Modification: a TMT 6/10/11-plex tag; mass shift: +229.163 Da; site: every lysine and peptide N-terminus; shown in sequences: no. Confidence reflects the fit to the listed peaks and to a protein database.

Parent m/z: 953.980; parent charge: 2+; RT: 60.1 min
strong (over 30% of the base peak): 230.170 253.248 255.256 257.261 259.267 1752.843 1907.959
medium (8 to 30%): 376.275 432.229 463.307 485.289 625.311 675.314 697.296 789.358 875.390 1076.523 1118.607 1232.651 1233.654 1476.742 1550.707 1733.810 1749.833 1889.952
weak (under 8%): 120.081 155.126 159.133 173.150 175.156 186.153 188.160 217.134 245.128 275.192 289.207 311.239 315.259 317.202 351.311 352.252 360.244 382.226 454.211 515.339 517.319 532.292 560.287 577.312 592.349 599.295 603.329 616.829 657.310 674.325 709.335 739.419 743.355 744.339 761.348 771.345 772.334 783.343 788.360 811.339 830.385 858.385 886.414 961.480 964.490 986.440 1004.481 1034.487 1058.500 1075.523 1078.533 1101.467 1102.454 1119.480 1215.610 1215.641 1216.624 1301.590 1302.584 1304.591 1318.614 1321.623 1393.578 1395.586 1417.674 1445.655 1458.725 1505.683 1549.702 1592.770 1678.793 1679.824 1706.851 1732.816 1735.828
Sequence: none found

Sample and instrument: Material from Lathyrus oleraceus subsp. oleraceus was analysed. Digestion enzyme: trypsin. Data were collected on Q Exactive.